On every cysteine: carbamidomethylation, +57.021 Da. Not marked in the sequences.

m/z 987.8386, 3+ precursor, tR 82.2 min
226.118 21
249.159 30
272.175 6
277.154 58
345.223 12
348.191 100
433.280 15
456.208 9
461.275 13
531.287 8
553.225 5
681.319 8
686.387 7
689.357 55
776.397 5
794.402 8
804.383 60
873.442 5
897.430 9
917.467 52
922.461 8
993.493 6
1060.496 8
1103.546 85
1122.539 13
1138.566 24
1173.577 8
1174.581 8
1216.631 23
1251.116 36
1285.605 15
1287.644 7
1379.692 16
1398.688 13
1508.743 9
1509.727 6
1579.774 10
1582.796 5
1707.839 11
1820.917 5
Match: YLALPQPDDKIQAEYIWIDGTGEGIR [confident]
Modifications: none
Formula: C135H205N33O42
Explained intensity: 85%
Backbone bonds with an ion: 16 of 25
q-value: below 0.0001
From protein: Glutamine synthetase (A0A7M7IQ76)
Protein positions: 22-47
Residues the ladder does not order: Y1-L2, P5-Q6, P7-K10, G20-T21, G22-E23, G24-R26
Annotation: 226.118 int(PQ), 249.159 a2, 277.154 b2, 345.223 y3, 348.191 b3, 433.280 a4, 456.208 int(PDDK), 461.275 b4, 531.287 y5, 553.225 int(PQPDD), 681.319 int(PQPDDK), 686.387 b6, 689.357 y7, 804.383 y8, 873.442 b15++, 917.467 y9, 1103.546 y10, 1138.566 y20++, 1216.631 y11, 1251.116 y22++, 1379.692 y12, 1508.743 y13, 1579.774 y14, 1582.796 b14, 1707.839 y15, 1820.917 y16

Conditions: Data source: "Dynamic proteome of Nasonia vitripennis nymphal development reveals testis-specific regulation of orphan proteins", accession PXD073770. In terms of species, the sample is from Nasonia vitripennis. Proteolysis was carried out with trypsin. The instrument in this experiment was Q Exactive HF.